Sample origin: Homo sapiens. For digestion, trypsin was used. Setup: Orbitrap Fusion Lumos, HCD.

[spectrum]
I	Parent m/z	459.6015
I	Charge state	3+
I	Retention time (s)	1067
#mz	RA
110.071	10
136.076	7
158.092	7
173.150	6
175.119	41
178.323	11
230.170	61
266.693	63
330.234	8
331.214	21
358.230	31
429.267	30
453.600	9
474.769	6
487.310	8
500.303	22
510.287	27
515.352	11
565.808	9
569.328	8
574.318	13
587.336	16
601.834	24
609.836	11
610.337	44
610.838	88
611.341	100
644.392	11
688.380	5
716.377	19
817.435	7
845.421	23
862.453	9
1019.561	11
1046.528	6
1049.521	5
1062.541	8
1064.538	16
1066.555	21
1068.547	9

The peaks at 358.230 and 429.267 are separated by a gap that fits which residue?
A difference of 71.037 is observed; it matches alanine (A), residue mass 71.037.

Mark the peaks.
175.119 = y1+ +R; 266.693 = y2++ +K[TMT6plex]; 331.214 = y3++ +E; 474.769 = y6++ +ASE; 1019.561 = y7+ +A; 510.287 = y7++; 358.230 = b1+ +[TMT6plex]-Q; 429.267 = b2+ +A; 500.303 = b3+ +A; 587.336 = b4+ +S; 716.377 = b5+ +E; 845.421 = b6+ +E; 158.092 = y1-NH3+; 515.352 = y2-NH3+; 644.392 = y3-NH3+; 569.328 = b4-H2O+; 330.234 = a1+; 688.380 = a5+; 453.600 = precursor-H2O+++; 487.310 = int EK[TMT6plex]; 230.170 = tag ion

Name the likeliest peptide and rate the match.
1. [TMT6plex]-QAASEEK[TMT6plex]R | 0.99